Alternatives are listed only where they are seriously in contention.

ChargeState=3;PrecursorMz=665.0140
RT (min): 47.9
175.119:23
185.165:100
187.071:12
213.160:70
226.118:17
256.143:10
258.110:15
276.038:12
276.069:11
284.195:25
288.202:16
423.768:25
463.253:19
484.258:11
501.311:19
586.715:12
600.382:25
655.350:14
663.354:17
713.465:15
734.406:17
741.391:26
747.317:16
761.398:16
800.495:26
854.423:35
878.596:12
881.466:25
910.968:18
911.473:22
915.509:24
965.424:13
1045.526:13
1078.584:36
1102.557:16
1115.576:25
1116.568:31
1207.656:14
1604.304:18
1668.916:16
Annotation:
175.119,y1 +R
501.311,y4 +NLV
600.382,y5 +V
713.465,y6 +I
800.495,y7 +S
915.509,y8 +N(deam)
1078.584,y9 +Y
761.398,y13 2+
854.423,y15 2+ +GE
910.968,y16 2+ +L
258.110,int GEA
911.473,y16 2+ isotope
Suggested sequence: ATLGEADKEYN(deam)SIVNLVR
Assignment confidence: 0.99
Close rivals: none in contention
Modifications: deamidation on N11; Calculated mass: 1992.0164 Da; Bond coverage: 10 of 17; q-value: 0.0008; Measured neutral mass: 1992.020 Da; Residues the ladder does not order: A1-T2, G4-E5, A6-E9, N15-V17

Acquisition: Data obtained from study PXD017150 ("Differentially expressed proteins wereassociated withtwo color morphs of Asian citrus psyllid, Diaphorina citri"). Origin (species): Diaphorina citri. Enzyme: trypsin. The instrument was Q Exactive.